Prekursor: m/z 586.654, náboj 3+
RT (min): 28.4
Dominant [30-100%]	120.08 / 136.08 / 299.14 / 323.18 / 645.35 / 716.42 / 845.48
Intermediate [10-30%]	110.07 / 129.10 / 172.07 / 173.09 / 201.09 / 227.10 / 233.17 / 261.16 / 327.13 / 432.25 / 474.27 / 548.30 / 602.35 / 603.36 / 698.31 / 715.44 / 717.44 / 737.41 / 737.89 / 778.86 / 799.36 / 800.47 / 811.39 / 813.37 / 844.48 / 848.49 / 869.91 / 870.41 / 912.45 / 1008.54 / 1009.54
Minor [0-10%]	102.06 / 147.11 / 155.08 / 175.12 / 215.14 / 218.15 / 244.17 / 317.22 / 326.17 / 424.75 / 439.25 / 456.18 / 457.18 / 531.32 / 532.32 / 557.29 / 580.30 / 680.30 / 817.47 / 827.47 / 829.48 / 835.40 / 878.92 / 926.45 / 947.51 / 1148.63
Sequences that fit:
  GNLPEVGATAPDFKLTK: fair, 75%
Neutral mass: 1756.940 Da
Peak labels: y1 at 147.11, y7 at 848.49, y7++ at 424.75, y11 at 1148.63, y14++ at 737.41, b2 at 172.07, y1-H2O at 129.10, immonium E at 102.06, immonium F at 120.08

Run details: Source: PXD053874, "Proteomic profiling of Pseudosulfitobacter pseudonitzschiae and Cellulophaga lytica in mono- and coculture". The study's record names Cellulophaga lytica and Pseudosulfitobacter pseudonitzschiae. Recorded for this sample: material: cells from agar colonies; medium: RMAR agar (1.2% agar). The digest was prepared with trypsin. Setup: Orbitrap Exploris 480, HCD.